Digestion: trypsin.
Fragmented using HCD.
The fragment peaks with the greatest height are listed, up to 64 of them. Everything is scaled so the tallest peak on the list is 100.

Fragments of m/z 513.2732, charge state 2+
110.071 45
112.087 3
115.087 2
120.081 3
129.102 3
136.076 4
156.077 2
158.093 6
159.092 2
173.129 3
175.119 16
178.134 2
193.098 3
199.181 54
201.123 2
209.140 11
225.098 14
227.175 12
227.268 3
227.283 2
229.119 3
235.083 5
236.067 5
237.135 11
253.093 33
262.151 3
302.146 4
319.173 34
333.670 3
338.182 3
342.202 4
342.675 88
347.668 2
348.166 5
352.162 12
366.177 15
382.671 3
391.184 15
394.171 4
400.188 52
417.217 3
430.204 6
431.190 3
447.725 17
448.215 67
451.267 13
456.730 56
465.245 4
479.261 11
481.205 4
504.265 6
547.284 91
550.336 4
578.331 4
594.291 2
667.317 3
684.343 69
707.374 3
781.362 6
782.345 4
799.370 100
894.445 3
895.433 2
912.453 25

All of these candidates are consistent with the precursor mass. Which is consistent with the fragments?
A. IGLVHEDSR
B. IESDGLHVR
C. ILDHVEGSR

C fits best.

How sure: very high, 99%
Annotated peaks: [(110.071, "H immonium"), (112.087, "R-NH3 immonium"), (158.093, "y_1-NH3"), (175.119, "y_1"), (199.181, "a_2"), (201.123, "int(LD-CO)"), (209.140, "int(HV-CO)"), (225.098, "int(DH-CO)"), (227.175, "b_2"), (229.119, "int(LD)"), (237.135, "int(HV)"), (253.093, "int(DH)"), (262.151, "y_2"), (302.146, "y_3-NH3"), (319.173, "y_3"), (333.670, "y_6-H2O++"), (342.202, "b_3"), (342.675, "y_6++"), (352.162, "int(DHV)"), (366.177, "int(LDH)"), (391.184, "y_7-H2O++"), (400.188, "y_7++"), (430.204, "y_4-H2O"), (431.190, "y_4-NH3"), (447.725, "y_8-H2O++"), (448.215, "y_4"), (451.267, "a_4"), (456.730, "y_8++"), (465.245, "int(LDHV)"), (479.261, "b_4"), (481.205, "int(DHVE)"), (504.265, "parent-H2O++"), (547.284, "y_5"), (550.336, "a_5"), (578.331, "b_5"), (667.317, "y_6-NH3"), (684.343, "y_6"), (707.374, "b_6"), (781.362, "y_7-H2O"), (782.345, "y_7-NH3"), (799.370, "y_7"), (894.445, "y_8-H2O"), (895.433, "y_8-NH3"), (912.453, "y_8")]